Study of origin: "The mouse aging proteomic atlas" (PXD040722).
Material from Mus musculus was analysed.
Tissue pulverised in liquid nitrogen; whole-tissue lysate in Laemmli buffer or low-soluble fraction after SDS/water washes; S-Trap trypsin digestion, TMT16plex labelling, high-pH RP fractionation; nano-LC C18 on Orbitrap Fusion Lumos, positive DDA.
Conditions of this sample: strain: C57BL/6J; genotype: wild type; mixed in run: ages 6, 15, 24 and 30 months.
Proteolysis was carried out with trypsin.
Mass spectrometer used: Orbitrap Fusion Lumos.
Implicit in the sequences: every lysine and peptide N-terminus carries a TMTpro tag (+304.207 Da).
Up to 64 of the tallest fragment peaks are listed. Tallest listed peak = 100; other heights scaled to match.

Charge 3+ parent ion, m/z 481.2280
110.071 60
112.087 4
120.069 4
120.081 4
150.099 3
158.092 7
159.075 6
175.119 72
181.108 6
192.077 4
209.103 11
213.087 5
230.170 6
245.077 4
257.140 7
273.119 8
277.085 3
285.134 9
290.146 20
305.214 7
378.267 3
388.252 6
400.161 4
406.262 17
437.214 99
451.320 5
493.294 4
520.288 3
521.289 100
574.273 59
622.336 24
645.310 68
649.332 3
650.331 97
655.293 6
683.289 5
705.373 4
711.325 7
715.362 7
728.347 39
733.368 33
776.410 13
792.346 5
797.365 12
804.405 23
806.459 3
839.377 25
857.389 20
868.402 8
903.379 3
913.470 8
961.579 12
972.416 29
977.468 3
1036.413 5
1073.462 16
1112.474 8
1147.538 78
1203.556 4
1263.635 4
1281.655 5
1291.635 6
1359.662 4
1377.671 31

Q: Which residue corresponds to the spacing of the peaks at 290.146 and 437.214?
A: Gap of 147.068 observed, consistent with residue mass 147.068 for phenylalanine (F).

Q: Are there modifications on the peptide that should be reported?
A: Yes. On the peptide: oxidation on M4.

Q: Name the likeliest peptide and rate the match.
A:
#1 TDEM(ox)AHFDR | high

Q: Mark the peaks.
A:
b2	521.289
y3	437.214
b3	650.331
y1	175.119
y5	645.310
imm H	110.071
y4	574.273
y6-CH4SO	728.347
b4-CH4SO	733.368
y8-CH4SO	972.416
a3	622.336
b5-CH4SO	804.405
y2	290.146
y7-CH4SO	857.389
b1	406.262
b4	797.365
internal AH	209.103
internal HF	285.134
y2-NH3	273.119
b5	868.402
tag ion	305.214
y1-NH3	158.092
internal HF-CO	257.140
internal AH-CO	181.108
y6	792.346
y8	1036.413
internal HFD	400.161
internal DE	245.077
imm R-NH3	112.087
a2	493.294
b8-CH4SO	1203.556
imm F	120.081
y7-H2O	903.379
internal EM(ox)	277.085
a1	378.267

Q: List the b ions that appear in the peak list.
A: b1, b2, b3, b4 and b5.